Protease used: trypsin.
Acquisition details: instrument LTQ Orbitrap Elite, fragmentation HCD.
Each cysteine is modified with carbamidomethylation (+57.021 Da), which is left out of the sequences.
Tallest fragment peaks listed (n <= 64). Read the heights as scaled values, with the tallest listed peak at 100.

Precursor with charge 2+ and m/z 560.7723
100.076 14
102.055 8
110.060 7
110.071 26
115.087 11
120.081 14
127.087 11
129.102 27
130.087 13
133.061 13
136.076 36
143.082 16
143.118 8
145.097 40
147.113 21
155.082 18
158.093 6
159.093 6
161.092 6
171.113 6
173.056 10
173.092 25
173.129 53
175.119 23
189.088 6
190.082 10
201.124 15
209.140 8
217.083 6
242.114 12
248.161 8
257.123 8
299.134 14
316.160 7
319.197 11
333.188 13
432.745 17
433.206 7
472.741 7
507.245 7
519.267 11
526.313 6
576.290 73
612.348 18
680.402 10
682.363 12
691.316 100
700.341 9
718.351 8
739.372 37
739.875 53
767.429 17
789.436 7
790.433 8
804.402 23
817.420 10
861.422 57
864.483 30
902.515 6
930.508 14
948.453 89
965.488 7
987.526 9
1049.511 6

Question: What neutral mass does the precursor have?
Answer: The value is 1119.530 Da, the product of (m/z − 1.00728) and 2.

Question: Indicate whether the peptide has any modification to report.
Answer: Yes. To report: deamidation on N6.

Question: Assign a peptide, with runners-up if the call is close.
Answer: ATSGIN[+0.9840]GWGTR
Certainty: 99%

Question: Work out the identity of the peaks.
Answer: 175.119 (y1) | 333.188 (y3) | 519.267 (y4) | 576.290 (y5) | 691.316 (y6) | 804.402 (y7) | 861.422 (y8) | 948.453 (y9) | 173.092 (b2) | 158.093 (y1-NH3) | 316.160 (y3-NH3) | 155.082 (b2-H2O) | 242.114 (b3-H2O) | 299.134 (b4-H2O) | 145.097 (a2) | 143.118 (int GI-CO) | 161.092 (int TS-CO) | 171.113 (int GI) | 173.056 (int N[+0.9840]G) | 189.088 (int TS) | 159.093 (immonium W)